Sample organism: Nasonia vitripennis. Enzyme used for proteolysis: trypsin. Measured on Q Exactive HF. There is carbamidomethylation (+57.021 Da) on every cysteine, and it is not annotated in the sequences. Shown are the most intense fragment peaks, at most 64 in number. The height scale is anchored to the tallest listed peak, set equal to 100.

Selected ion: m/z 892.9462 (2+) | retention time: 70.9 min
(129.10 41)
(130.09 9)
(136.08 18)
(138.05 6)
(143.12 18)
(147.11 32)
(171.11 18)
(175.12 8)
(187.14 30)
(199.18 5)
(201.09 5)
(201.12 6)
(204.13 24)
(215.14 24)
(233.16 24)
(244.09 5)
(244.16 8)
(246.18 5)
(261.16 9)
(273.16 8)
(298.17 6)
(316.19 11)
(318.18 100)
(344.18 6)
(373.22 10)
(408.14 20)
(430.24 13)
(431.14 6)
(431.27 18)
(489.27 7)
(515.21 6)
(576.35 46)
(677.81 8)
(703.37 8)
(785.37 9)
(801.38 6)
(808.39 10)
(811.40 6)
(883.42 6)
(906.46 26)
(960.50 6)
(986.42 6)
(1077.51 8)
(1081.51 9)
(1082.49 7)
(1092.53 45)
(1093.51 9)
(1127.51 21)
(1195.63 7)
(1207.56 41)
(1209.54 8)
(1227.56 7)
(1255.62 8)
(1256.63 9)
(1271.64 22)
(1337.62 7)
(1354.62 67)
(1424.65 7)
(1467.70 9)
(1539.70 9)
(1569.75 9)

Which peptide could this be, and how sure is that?
1. GIFIFDGESNEPFKGK, near certain, 99%

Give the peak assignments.
147.11 (y1); 204.13 (y2); 576.35 (y5); 906.46 (y8); 1092.53 (y10); 1207.56 (y11); 1354.62 (y12); 677.81 (y12^2); 1467.70 (y13); 171.11 (b2); 318.18 (b3); 431.27 (b4); 1209.54 (b11); 129.10 (y1-H2O); 130.09 (y1-NH3); 1337.62 (y12-NH3); 143.12 (a2); 233.16 (int. IF-CO); 244.09 (int. NE); 261.16 (int. IF); 373.22 (int. PFK); 430.24 (int. PFKG)

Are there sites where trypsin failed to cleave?
1 in total, after K14.